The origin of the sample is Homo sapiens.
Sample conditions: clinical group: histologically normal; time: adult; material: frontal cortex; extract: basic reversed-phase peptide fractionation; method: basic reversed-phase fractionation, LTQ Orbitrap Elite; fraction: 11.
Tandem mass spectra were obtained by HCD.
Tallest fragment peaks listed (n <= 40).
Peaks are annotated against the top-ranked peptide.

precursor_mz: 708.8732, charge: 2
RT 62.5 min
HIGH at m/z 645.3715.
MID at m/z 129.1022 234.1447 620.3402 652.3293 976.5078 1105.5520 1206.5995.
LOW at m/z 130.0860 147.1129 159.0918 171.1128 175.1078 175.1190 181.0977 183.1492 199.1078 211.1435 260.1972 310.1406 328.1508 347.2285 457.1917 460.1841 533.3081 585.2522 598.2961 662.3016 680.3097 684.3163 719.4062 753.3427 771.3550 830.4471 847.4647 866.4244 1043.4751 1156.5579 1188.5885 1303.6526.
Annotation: 147.1129 y_1, 234.1447 y_2, 347.2285 y_3, 533.3081 y_4, 620.3402 y_5, 719.4062 y_6, 847.4647 y_7, 976.5078 y_8, 1105.5520 y_9, 1206.5995 y_10, 1303.6526 y_11, 652.3293 y_11²⁺, 211.1435 b_2, 129.1022 y_1-H2O, 130.0860 y_1-NH3, 830.4471 y_7-NH3, 1188.5885 y_10-H2O, 866.4244 b_8-H2O, 183.1492 a_2, 171.1128 int. PT-CO, 181.0977 int. PT-H2O, 199.1078 int. PT, 310.1406 int. PTE-H2O, 328.1508 int. PTE, 457.1917 int. PTEE, 585.2522 int. PTEEQ, 684.3163 int. PTEEQV, 159.0918 Imm-W
Assignment: IPTEEQVSWLSK
Estimated probability: 0.99
Modifications: none | Molecular formula: C64H101N15O21 | Source protein: Citrate synthase, mitochondrial (CS, O75390) | Neutral mass: 1415.732 Da | Residues whose order the peaks leave open: none